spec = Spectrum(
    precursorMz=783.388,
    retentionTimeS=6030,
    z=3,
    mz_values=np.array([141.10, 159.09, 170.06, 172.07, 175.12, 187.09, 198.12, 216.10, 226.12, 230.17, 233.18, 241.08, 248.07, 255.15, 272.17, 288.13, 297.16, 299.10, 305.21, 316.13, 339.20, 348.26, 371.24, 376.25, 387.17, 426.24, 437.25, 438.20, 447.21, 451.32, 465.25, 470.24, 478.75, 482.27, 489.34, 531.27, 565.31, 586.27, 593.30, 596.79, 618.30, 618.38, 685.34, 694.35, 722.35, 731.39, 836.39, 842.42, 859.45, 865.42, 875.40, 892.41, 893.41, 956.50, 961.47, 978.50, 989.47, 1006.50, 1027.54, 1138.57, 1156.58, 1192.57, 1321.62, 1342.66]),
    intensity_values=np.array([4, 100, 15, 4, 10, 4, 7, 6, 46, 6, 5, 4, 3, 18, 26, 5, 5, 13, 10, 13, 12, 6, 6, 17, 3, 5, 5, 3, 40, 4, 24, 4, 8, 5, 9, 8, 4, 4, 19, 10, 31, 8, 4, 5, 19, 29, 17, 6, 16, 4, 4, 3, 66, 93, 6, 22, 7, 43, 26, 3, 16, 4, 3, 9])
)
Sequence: [TMTpro]-C[Carbamidomethyl]QENGLWEAPQISC[Carbamidomethyl]VPR
Reliability: 99%
Modifications: a TMTpro tag on the N-terminus, carbamidomethylation on C1 and carbamidomethylation on C14; Molecular formula: C94[13C]7H159N27[15N]2O31S2; Theoretical neutral mass: 2347.1374 Da; Matched intensity: 82%; Backbone bonds with an ion: 16 of 16; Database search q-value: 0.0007; Protein: Brevican core protein (Bcan, P55068); Residues the ladder does not order: none
Fragment assignments: 159.09: imm(W) | 172.07: int. NG | 175.12: y1 | 198.12: int. PQ-28 | 226.12: int. PQ | 248.07: int. SC[Carbamidomethyl] | 255.15: y2-17 | 272.17: y2 | 288.13: int. WE-28 | 297.16: int. APQ | 305.21: tag ion | 316.13: int. WE | 339.20: int. PQI | 371.24: y3 | 387.17: int. WEA | 426.24: int. PQIS | 437.25: a1 | 465.25: b1 | 470.24: y8-17^2+ | 478.75: y8^2+ | 531.27: y4 | 565.31: a2 | 586.27: int. PQISC[Carbamidomethyl] | 593.30: b2 | 618.30: y5 | 685.34: int. PQISC[Carbamidomethyl]V | 694.35: a3 | 722.35: b3 | 731.39: y6 | 836.39: b4 | 842.42: y7-17 | 859.45: y7 | 865.42: a5 | 875.40: b5-18 | 893.41: b5 | 956.50: y8 | 978.50: a6 | 989.47: b6-17 | 1006.50: b6 | 1027.54: y9 | 1138.57: y10-18 | 1156.58: y10 | 1192.57: b7 | 1321.62: b8 | 1342.66: y11

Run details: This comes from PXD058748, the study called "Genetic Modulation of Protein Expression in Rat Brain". Sample from Rattus norvegicus. The protein sample was treated with trypsin for digestion. Instrument = Orbitrap Fusion; fragmentation = HCD.